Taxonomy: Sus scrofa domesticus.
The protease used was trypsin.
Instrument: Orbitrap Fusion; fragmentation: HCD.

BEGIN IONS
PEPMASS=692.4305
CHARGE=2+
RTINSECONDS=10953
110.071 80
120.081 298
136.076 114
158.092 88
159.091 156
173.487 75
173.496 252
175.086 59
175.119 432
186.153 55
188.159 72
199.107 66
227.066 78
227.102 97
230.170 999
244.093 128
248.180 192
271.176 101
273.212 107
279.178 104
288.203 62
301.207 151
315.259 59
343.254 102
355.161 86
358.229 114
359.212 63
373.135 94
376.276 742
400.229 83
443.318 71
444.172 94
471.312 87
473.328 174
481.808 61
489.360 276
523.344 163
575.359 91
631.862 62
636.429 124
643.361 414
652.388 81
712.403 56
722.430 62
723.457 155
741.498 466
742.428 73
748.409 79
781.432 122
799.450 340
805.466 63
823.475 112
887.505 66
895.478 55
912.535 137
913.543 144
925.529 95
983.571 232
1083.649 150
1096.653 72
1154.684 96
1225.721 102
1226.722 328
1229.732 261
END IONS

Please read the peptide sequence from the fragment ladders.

Precursor m/z 692.4305, charge 2+, neutral mass 1382.846 Da.

Stepping through the y ions from the C-terminus, beginning from water plus a proton (19.018):
y1 175.119: +156.101 = R
y2 288.203: +113.084 = L/I
y? 741.498: +453.295 = an open gap
y? 913.543: +172.045 = a gap (could be D + G, in either order)
y? 1083.649: +170.106 = a gap (could be A + V, or G + L/I, in either order)
How far from the last y ion to MH+? 300.20 = A with the terminal +229.16

The b series is read from the N-terminus and starts from a proton (1.007):
b1 301.207: +300.200 = A with the terminal +229.16
b2 358.229: +57.022 = G
b3 471.312: +113.083 = L/I
b5 643.361: +172.049 = a gap (could be D + G, in either order)
b6 742.428: +99.067 = V
b7 799.450: +57.022 = G
b8 912.535: +113.085 = L/I
b9 983.571: +71.036 = A
b10 1096.653: +113.082 = L/I
From the final b ion to the full peptide (MH+, water subtracted): 269.19 = a gap (could be L/I + R, in either order)

These steps get as far as [+229.1629]-AGL{172.049}VGLALLR, leaving the gaps open. L = Leu or Ile.

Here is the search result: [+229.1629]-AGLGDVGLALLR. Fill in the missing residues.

GD weighs 172.048, for the gap of 172.049.
Its calculated mass is 1382.845 Da, and the precursor gives 1382.846.

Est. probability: 99%
Marked peaks: y1 at 175.119; y2 at 288.203; y7 at 741.498; y9 at 913.543; y11 at 1083.649; b1 at 301.207; b2 at 358.229; b3 at 471.312; b5 at 643.361; b6 at 742.428; b7 at 799.450; b8 at 912.535; b9 at 983.571; b10 at 1096.653; y1-17 at 158.092; y2-17 at 271.176; a1 at 273.212; a3 at 443.318; cleaved tag at 230.170